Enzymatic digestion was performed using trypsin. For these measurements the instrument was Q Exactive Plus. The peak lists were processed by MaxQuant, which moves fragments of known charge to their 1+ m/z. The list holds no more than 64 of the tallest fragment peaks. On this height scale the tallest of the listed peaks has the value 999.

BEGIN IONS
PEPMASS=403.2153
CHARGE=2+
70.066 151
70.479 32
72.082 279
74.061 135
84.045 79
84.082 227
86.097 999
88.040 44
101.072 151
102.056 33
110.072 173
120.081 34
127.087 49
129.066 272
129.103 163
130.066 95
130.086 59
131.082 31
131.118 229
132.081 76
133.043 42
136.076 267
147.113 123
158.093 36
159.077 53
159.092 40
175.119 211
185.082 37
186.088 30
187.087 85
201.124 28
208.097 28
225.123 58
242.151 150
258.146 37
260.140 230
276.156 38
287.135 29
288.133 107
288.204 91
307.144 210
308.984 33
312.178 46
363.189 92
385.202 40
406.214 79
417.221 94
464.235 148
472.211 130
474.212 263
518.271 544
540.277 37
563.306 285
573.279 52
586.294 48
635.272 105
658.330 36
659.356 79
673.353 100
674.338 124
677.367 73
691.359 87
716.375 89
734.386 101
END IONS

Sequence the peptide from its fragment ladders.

The precursor sits at m/z 403.2153 with charge 2+, so the neutral mass is 804.416 Da.

From the C-terminus, the y series, with water plus one proton (19.018) as its origin:
y1 147.113: +128.095 = K
y2 307.144: +160.031 = C(+57.02)
y3 406.214: +99.070 = V
y 677.367: +271.153 = a gap of unknown composition
y 734.386: +57.019 = G
Spacing between the final y ion and MH+: 71.04 = A

b-ion series, N-terminus onward, starting at 1.007 (a proton):
b 129.066: +128.059 = a gap (could be Q, or A + G, in either order)
b 186.088: +57.022 = G
b 287.135: +101.047 = T

Given the precursor mass, the b ion at 287.135 and the y ion at 406.214 break bonds that are 113.08 apart: L/I

Match = AGGTLVC[Carbamidomethyl]K, mass (calc.) = 804.416 Da. The mass differences alone cannot distinguish L from I.

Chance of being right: 0.99
Matched peaks: 72.082: imm V | 74.061: imm T | 84.082: imm K-17 | 86.097: imm L/I | 101.072: a2 | 129.066: b2 | 129.103: y1-18 | 130.086: y1-17 | 133.043: imm C(cam) | 147.113: y1 | 158.093: a3 | 186.088: b3 | 287.135: b4 | 307.144: y2 | 406.214: y3 | 659.356: y6-18 | 677.367: y6 | 716.375: y7-18 | 734.386: y7